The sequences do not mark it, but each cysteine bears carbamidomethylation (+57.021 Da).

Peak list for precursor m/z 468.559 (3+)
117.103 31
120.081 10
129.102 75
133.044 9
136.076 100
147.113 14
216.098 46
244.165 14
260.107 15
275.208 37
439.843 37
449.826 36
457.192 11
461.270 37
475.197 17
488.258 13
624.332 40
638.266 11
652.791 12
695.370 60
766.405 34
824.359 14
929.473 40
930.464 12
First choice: VCSQYAAYGEKK, 99%
Modified residues: only the fixed ones | Formula: C61H94N16O20S | Intensity explained: 77% | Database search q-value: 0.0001 | From protein: Vitamin D-binding protein (GC, P02774) | Protein's organism: Homo sapiens | Precursor neutral mass: 1402.655 Da | Residues whose order the peaks leave open: S3-Q4, G9-E10
Annotated peaks:
117.103 31 n/a
120.081 10 n/a
129.102 75 y1-H2O
133.044 9 imm C(cam)
136.076 100 imm Y
147.113 14 y1
216.098 46 SQ internal
244.165 14 n/a
260.107 15 b2
275.208 37 y2
439.843 37 n/a
449.826 36 n/a
457.192 11 b4-H2O
461.270 37 y4
475.197 17 b4
488.258 13 n/a
624.332 40 y5
638.266 11 b5
652.791 12 y11 2+
695.370 60 y6
766.405 34 y7
824.359 14 n/a
929.473 40 y8
930.464 12 n/a

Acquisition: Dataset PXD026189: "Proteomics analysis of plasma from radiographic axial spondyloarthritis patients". Sample source (organism): Homo sapiens. Plasma proteomics of biologic-naive axial spondyloarthritis patients before and during treatment with the TNF inhibitor adalimumab, sampled at baseline, day 3-5, week 2 and week 14. Patients were classified as responders or non-responders by ASAS20 at week 14 to find markers of treatment effect and response. Sample details: material: depleted plasma; time: baseline; treatment: none (pre-treatment); clinical group: axial spondyloarthritis, non-responder. Cleavage enzyme: trypsin. Instrument | Q Exactive HF.